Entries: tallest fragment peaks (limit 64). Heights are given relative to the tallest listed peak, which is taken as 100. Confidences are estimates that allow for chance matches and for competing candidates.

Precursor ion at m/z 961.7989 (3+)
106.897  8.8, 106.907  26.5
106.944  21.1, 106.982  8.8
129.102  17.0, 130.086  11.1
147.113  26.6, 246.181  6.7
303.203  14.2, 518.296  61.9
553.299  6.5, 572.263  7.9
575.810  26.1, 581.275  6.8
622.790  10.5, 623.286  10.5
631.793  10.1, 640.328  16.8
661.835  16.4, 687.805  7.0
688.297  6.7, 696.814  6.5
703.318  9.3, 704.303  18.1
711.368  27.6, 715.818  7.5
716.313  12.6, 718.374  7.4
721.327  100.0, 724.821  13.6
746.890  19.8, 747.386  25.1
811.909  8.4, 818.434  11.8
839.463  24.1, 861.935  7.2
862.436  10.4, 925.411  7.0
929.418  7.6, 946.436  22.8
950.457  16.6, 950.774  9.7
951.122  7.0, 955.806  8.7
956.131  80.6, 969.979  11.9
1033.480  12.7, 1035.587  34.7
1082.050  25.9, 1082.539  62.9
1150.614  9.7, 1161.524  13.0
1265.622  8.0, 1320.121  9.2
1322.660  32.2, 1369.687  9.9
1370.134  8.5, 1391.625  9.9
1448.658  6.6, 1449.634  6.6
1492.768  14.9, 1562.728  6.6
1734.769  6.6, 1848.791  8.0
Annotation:
m/z 147.113: y1
m/z 246.181: y2
m/z 303.203: y3
m/z 553.299: y5
m/z 640.328: y6
m/z 711.368: y7
m/z 839.463: y8
m/z 1035.587: y10
m/z 518.296: y10++
m/z 1150.614: y11
m/z 575.810: y11++
m/z 1265.622: y12
m/z 1322.660: y13
m/z 661.835: y13++
m/z 718.374: y14++
m/z 1492.768: y15
m/z 746.890: y15++
m/z 861.935: y17++
m/z 721.327: b6
m/z 946.436: b8
m/z 1033.480: b9
m/z 1161.524: b10
m/z 581.275: b10++
m/z 631.793: b11++
m/z 1391.625: b12
m/z 1448.658: b13
m/z 724.821: b13++
m/z 1848.791: b17
m/z 129.102: y1-H2O
m/z 130.086: y1-NH3
m/z 703.318: b6-H2O
m/z 704.303: b6-NH3
m/z 929.418: b8-NH3
m/z 572.263: b10-H2O++
m/z 622.790: b11-H2O++
m/z 623.286: b11-NH3++
m/z 687.805: b12-NH3++
m/z 715.818: b13-H2O++
m/z 716.313: b13-NH3++
m/z 955.806: precursor-H2O+++
m/z 956.131: precursor-NH3+++
m/z 747.386: y15++ isotope
m/z 862.436: y17++ isotope
Interpretation: QSSRFDPQSQTEGLGDDPVKASSYGVK
Estimated confidence: 99%
Monoisotopic mass: 2882.3682 Da | Error: +2.3 ppm | Matched intensity: 74% | From protein: Zinc-dependent metalloprotease (Celly_1656, F0RAS4) | Location: 551-577 | Taxon: Cellulophaga lytica | Precursor neutral mass: 2882.375 Da

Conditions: The study's record names Cellulophaga lytica and Pseudosulfitobacter pseudonitzschiae. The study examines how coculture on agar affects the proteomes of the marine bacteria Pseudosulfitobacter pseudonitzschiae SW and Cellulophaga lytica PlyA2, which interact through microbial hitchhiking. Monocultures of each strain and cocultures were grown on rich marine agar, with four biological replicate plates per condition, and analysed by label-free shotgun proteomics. Sample conditions: material: cells from agar colonies; medium: RMAR agar (1.2% agar). Digest: trypsin. Acquisition details: instrument Orbitrap Exploris 480, fragmentation HCD.